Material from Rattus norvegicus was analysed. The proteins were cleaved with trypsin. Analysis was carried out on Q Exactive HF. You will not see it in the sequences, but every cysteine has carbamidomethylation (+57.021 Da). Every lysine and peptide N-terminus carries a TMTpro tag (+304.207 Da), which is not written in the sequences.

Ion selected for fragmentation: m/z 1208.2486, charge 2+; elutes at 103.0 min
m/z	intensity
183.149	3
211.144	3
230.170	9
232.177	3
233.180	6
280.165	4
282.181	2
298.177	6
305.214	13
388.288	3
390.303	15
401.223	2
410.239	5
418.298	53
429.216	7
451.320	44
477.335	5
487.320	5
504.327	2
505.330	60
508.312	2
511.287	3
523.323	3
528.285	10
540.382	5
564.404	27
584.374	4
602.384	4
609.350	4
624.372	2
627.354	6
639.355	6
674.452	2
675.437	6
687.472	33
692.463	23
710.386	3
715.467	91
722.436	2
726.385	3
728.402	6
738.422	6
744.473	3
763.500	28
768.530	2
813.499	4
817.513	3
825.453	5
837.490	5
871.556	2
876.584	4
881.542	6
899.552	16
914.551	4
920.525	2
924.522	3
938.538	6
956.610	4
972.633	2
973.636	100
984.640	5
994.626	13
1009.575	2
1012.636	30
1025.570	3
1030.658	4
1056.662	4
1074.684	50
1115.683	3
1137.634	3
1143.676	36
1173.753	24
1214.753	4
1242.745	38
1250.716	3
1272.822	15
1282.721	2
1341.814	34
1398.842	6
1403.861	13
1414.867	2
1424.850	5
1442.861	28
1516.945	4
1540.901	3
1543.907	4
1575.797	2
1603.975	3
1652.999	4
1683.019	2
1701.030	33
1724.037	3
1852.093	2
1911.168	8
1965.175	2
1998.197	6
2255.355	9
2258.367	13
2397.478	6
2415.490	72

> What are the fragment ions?
* 451.320 = y1 +K
* 564.404 = y2 +I
* 692.463 = y3 +Q
* 763.500 = y4 +A
* 876.584 = y5 +L
* 973.636 = y6 +P
* 1074.684 = y7 +T
* 1173.753 = y8 +V
* 1272.822 = y9 +V
* 1403.861 = y10 +M
* 1516.945 = y11 +L
* 1603.975 = y12 +S
* 1701.030 = y13 +P
* 1911.168 = y15 +PL
* 1998.197 = y16 +S
* 418.298 = b1 +L
* 505.330 = b2 +S
* 602.384 = b3 +P
* 715.467 = b4 +L
* 899.552 = b6 +PS
* 1012.636 = b7 +L
* 1143.676 = b8 +M
* 1242.745 = b9 +V
* 1341.814 = b10 +V
* 1442.861 = b11 +T
* 1652.999 = b13 +PL
* 1724.037 = b14 +A
* 1852.093 = b15 +Q
* 1965.175 = b16 +I
* 674.452 = y3-H2O
* 675.437 = y3-NH3
* 956.610 = y6-NH3
* 1683.019 = y13-H2O
* 487.320 = b2-H2O
* 584.374 = b3-H2O
* 881.542 = b6-H2O
* 994.626 = b7-H2O
* 1424.850 = b11-H2O
* 390.303 = a1
* 477.335 = a2
* 687.472 = a4
* 871.556 = a6
* 984.640 = a7
* 1115.683 = a8
* 1214.753 = a9
* 1414.867 = a11
* 2415.490 = parent
* 183.149 = internal-PL-CO
* 211.144 = internal-PL
* 280.165 = internal-SPL-H2O
* 282.181 = internal-PLA
* 298.177 = internal-SPL
* 410.239 = internal-PLAQ
* 429.216 = internal-PSLM
* 508.312 = internal-PLPSL
* 523.323 = internal-PLAQI
* 528.285 = internal-PSLMV
* 627.354 = internal-PSLMVV
* 639.355 = internal-PLPSLM
* 305.214 = tag ion

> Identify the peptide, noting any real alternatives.
  LSPLPSLMVVTPLAQIK | high

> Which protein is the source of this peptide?
BCAS3 microtubule associated cell migration factor (Bcas3, A0A8I6GK77), residues 517 to 533 (other genes whose proteins hold it: 1).

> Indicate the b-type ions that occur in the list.
b1, b2, b3, b4, b6, b7, b8, b9, b10, b11, b13, b14, b15 and b16.

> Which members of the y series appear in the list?
y1, y2, y3, y4, y5, y6, y7, y8, y9, y10, y11, y12, y13, y15 and y16.

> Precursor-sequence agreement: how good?
Theory gives m/z 1208.2489; the error is then -0.2 ppm.